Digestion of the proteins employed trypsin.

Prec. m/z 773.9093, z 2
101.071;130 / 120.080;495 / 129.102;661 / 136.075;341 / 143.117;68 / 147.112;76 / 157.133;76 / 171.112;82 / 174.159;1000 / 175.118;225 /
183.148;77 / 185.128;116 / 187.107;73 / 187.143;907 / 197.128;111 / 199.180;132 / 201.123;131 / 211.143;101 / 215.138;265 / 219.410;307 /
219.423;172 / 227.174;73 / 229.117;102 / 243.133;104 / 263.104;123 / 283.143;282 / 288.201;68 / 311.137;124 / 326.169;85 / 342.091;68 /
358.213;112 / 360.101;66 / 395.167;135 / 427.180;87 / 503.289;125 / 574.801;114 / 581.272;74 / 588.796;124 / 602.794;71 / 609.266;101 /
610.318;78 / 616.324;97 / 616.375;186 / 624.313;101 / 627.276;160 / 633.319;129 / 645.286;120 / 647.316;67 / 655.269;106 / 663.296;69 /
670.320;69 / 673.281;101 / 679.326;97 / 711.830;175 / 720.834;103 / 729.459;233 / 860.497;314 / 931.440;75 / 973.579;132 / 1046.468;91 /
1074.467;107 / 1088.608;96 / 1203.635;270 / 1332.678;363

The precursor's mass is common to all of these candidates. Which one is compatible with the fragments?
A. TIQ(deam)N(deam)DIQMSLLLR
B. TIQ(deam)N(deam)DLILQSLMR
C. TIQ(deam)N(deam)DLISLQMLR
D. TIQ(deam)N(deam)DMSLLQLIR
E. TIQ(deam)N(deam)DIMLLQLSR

Answer: E, TIQ(deam)N(deam)DIMLLQLSR.

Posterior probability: 0.99
Annotation: 101.071 [Imm-Q], 175.118 [y1], 187.143 [a2], 197.128 [b2-H2O], 215.138 [b2], 326.169 [b3-H2O], 358.213 [internal IML], 360.101 [internal Q(deam)N(deam)D], 503.289 [y4], 616.375 [y5], 729.459 [y6], 860.497 [y7], 931.440 [b8], 973.579 [y8], 1088.608 [y9], 1203.635 [y10], 1332.678 [y11]